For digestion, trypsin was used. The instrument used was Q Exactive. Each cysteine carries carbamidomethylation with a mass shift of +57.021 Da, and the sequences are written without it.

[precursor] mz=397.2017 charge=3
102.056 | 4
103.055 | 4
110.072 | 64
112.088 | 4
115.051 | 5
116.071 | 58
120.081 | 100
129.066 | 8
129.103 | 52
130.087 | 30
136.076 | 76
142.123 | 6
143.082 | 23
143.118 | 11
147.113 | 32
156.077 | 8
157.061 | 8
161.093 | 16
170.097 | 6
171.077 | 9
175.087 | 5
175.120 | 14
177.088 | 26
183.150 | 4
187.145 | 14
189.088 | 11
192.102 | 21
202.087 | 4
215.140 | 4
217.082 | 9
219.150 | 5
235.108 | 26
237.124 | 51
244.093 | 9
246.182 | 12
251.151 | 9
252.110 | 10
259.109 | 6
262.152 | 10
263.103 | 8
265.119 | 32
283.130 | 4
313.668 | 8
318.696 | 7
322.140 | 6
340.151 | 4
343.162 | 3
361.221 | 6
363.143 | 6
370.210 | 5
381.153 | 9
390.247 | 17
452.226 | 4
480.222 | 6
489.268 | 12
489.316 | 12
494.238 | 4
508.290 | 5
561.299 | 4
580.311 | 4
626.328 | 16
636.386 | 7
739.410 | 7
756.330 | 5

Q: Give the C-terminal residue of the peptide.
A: K (lysine).

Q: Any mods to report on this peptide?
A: Negative.

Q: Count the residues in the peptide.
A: 10 amino acid residues.

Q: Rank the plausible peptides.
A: STDFLHNEVK - 99%

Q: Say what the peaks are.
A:
102.056: immonium E
110.072: immonium H
120.081: immonium F
129.103: y1-18
130.087: y1-17
147.113: y1
161.093: a2
171.077: b2-18
189.088: b2
246.182: y2
313.668: y5^2
343.162: internal NEV
363.143: internal HNE-18
370.210: y6^2
381.153: internal HNE
480.222: internal HNEV
489.268: y4
494.238: internal LHNE
626.328: y5
739.410: y6

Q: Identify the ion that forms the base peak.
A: Ion: immonium F. m/z: 120.081. Corresponds to the immonium ion of phenylalanine.

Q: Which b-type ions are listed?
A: b2.

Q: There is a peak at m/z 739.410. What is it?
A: Identity of m/z 739.410: y6 - the last 6 residues (LHNEVK), charge 1+.